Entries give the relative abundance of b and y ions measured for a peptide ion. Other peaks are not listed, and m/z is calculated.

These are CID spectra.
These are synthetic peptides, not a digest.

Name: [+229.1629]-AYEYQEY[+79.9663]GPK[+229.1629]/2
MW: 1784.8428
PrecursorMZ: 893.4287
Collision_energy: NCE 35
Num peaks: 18
301.207 11 b1
376.276 21 y1
464.271 17 b2
473.328 19 y2
530.350 22 y3
593.313 48 b3
597.276 1 y7^2
756.377 28 b4
773.380 34 y4
884.435 100 b5
1013.478 61 b6
1030.481 1 y6
1193.544 45 y7
1256.507 19 b7
1313.529 22 b8
1322.587 8 y8
1410.582 6 b9
1485.650 17 y9

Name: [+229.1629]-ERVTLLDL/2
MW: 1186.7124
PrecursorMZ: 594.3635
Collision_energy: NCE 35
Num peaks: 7
414.761 3 b5^2
471.303 6 b6^2
515.314 2 b2
528.816 100 b7^2
828.514 2 b5
829.514 1 y7
941.598 2 b6

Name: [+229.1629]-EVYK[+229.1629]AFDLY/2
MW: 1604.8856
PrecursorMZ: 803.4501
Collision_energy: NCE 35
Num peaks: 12
359.213 4 b1
458.281 3 b2
489.805 6 b4^2
525.323 6 b5^2
598.858 9 b6^2
621.345 2 b3
656.371 100 b7^2
712.913 19 b8^2
978.602 1 b4
985.556 2 y6
1148.619 4 y7
1247.687 3 y8

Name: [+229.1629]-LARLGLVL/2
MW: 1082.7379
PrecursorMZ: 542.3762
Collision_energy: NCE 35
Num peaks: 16
231.170 10 y2
342.242 3 b4^2
343.254 9 b1
344.254 2 y3
370.753 9 b5^2
371.253 2 y7^2
414.291 5 b2
427.295 53 b6^2
476.829 100 b7^2
514.360 1 y5
570.393 4 b3
670.461 4 y6
740.498 2 b5
741.498 28 y7
853.582 18 b6
952.651 6 b7

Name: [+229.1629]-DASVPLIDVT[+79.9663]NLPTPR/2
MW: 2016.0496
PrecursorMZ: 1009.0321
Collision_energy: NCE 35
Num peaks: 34
345.197 12 b1
373.219 1 y3
416.234 11 b2
470.272 16 y4
489.244 7 y8^2
503.266 19 b3
546.758 1 y9^2
583.356 10 y5
602.335 60 b4
603.300 14 y10^2
697.399 23 y6
699.387 9 b5
708.368 3 y12^2
757.903 3 y13^2
801.419 5 y14^2
812.472 12 b6
836.937 7 y15^2
878.413 23 y7
925.556 24 b7
977.482 100 y8
1040.583 49 b8
1092.509 9 y9
1139.651 6 b9
1205.593 3 y10
1318.677 26 y11
1320.665 2 b10
1415.729 42 y12
1434.708 4 b11
1514.798 4 y13
1547.792 11 b12
1601.830 3 y14
1672.867 7 y15
1745.892 2 b14
1842.945 2 b15

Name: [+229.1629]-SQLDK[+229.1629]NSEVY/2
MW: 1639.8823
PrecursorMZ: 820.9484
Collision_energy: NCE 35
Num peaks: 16
317.202 3 b1
445.261 6 b2
515.818 5 b5^2
558.345 7 b3
572.840 14 b6^2
616.356 14 b7^2
673.372 55 b4
680.877 100 b8^2
730.411 75 b9^2
968.525 44 y6
1030.630 2 b5
1083.552 7 y7
1144.673 1 b6
1196.636 5 y8
1231.705 1 b7
1324.695 2 y9

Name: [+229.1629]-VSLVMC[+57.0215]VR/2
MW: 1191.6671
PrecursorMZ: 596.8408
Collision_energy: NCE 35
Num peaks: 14
175.119 9 y1
274.187 6 y2
329.239 38 b1
416.271 18 b2
434.218 12 y3
529.355 31 b3
565.258 32 y4
628.423 69 b4
664.327 19 y5
759.464 42 b5
777.411 17 y6
864.443 100 y7
919.494 30 b6
1018.563 15 b7

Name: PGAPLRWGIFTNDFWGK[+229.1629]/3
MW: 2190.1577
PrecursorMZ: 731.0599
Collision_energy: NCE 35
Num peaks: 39
226.119 2 b3
310.192 2 y3^2
376.276 11 y1
383.726 1 y4^2
418.232 1 b8^2
433.297 96 y2
436.255 2 b5
474.774 5 b9^2
548.309 6 b10^2
592.357 9 b6
598.832 8 b11^2
619.377 100 y3
622.319 6 y8^2
655.854 17 b12^2
678.861 4 y9^2
707.372 3 y10^2
713.367 74 b13^2
766.445 32 y4
778.436 22 b7
786.902 37 b14^2
800.411 4 y11^2
835.457 5 b8
878.462 3 y12^2
879.941 35 b15^2
881.472 28 y5
908.452 8 b16^2
935.004 1 y13^2
948.541 16 b9
983.530 24 y14^2
995.515 8 y6
1019.049 18 y15^2
1047.560 5 y16^2
1095.610 7 b10
1096.562 9 y7
1196.657 3 b11
1243.631 2 y8
1310.700 1 b12
1425.727 2 b13
1572.796 2 b14

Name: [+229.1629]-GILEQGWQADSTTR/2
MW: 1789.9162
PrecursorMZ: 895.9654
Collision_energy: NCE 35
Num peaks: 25
276.167 1 y2
287.192 9 b1
377.214 2 y3
400.276 25 b2
464.246 90 y4
513.360 23 b3
579.273 8 y5
642.402 44 b4
650.310 11 y6
770.461 31 b5
778.369 11 y7
827.482 19 b6
964.448 8 y8
1013.562 20 b7
1021.470 32 y9
1141.620 23 b8
1149.528 30 y10
1212.657 13 b9
1278.571 24 y11
1327.684 100 b10
1391.655 30 y12
1414.716 5 b11
1504.739 6 y13
1515.764 3 b12
1616.812 7 b13

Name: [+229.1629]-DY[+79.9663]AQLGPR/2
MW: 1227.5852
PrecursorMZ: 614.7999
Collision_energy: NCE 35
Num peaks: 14
175.119 5 y1
272.172 23 y2
329.193 63 y3
345.197 38 b1
442.277 36 y4
570.336 8 y5
588.227 16 b2
641.373 11 y6
659.264 19 b3
787.323 73 b4
884.403 45 y7
900.407 100 b5
957.428 62 b6
1054.481 22 b7

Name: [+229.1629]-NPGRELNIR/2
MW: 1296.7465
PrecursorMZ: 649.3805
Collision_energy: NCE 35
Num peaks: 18
288.203 9 y2
344.213 69 b1
392.219 3 b5^2
402.246 6 y3
441.266 3 b2
448.761 6 b6^2
477.778 40 y8^2
498.287 9 b3
505.783 23 b7^2
515.330 100 y4
562.325 43 b8^2
654.388 9 b4
783.431 37 b5
800.474 3 y6
896.515 9 b6
954.548 26 y8
1010.558 17 b7
1123.642 43 b8

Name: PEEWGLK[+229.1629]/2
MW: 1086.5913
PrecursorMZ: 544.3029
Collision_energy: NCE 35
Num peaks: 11
227.103 24 b2
356.145 47 b3
376.276 100 y1
431.255 3 y5^2
489.360 27 y2
495.777 11 y6^2
599.246 9 b5
712.330 27 b6
732.461 63 y4
861.503 41 y5
990.546 4 y6

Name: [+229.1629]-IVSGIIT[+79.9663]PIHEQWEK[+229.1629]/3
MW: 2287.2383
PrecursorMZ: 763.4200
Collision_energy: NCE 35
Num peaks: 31
343.254 38 b1
376.276 36 y1
442.323 5 b2
474.753 4 y5^2
505.318 18 y2
529.355 41 b3
543.282 35 y6^2
586.376 15 b4
599.825 6 y7^2
648.351 85 y8^2
670.881 12 b10^2
691.398 29 y3
699.460 30 b5
735.402 100 b11^2
738.858 14 y9^2
795.400 6 y10^2
799.431 15 b12^2
812.544 19 b6
819.456 26 y4
851.942 4 y11^2
880.453 5 y12^2
892.471 9 b13^2
923.969 11 y13^2
948.499 24 y5
956.992 17 b14^2
973.503 13 y14^2
993.558 2 b7
1085.558 9 y6
1198.642 7 y7
1203.695 7 b9
1295.695 9 y8